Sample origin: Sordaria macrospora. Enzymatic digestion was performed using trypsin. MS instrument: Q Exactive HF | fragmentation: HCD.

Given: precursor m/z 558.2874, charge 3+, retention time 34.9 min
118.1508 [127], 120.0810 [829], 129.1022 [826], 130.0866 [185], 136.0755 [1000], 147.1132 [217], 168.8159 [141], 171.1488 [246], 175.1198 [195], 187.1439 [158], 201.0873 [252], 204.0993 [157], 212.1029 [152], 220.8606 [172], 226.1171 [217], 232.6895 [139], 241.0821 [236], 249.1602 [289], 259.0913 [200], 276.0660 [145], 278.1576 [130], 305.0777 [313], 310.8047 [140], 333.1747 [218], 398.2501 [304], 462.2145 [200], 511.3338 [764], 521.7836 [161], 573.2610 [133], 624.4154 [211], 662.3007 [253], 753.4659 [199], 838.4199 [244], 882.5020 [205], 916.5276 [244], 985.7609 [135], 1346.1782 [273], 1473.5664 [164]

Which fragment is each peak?
147.1132 y1+ +K | 333.1747 y3+ +AD | 462.2145 y4+ +E | 662.3007 y6+ +AE | 398.2501 b3+ +RLQ | 511.3338 b4+ +L | 624.4154 b5+ +L | 753.4659 b6+ +E | 882.5020 b7+ +E | 129.1022 y1-H2O+ | 130.0866 y1-NH3+ | 573.2610 y5-H2O+

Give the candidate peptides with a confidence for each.
RLQLLEEEAEEADK
Probability correct: 99%
Not ruled out: none found

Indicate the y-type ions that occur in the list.
y1, y3, y4 and y6.

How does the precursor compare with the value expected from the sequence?
Theory gives m/z 558.2845; the error is then +5.3 ppm.

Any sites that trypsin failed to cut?
1 missed, following R1.

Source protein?
Tropomyosin (SMACR_07536, A0A8S9A0W7), residues 87 to 100.